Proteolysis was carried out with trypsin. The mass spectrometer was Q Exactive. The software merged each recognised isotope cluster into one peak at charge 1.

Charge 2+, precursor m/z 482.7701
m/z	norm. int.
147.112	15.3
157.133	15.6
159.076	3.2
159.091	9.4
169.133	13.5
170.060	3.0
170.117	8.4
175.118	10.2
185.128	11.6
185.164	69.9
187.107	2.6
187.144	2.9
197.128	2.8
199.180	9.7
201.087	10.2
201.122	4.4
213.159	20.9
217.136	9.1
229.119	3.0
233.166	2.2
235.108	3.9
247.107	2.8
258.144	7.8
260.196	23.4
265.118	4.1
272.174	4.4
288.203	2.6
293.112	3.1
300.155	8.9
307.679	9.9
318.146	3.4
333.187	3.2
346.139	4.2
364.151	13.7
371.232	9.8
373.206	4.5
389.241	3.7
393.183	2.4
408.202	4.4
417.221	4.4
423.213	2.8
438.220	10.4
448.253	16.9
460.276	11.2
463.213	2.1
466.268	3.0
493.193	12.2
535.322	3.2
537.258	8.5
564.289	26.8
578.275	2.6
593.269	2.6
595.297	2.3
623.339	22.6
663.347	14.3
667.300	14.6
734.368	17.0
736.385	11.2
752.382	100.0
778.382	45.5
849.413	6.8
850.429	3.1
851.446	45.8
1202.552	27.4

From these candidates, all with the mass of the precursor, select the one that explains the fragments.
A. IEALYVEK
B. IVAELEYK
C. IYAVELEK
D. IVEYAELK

IVEYAELK, listed as D. Per candidate, the matched b and y ions number 2 for A, 4 for B, 3 for C and 8 for D.

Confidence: near certain, 99%
Explained peaks: 147.112 is y1, 185.164 is a2, 201.087 is internal-AE, 201.122 is internal-VE-CO, 213.159 is b2, 229.119 is internal-VE, 235.108 is internal-YA, 260.196 is y2, 265.118 is internal-EY-CO, 293.112 is internal-EY, 346.139 is internal-EYA-H2O, 364.151 is internal-EYA, 371.232 is y3-H2O, 389.241 is y3, 417.221 is y7-H2O^2, 460.276 is y4, 493.193 is internal-EYAE, 623.339 is y5, 734.368 is y6-H2O, 752.382 is y6, 851.446 is y7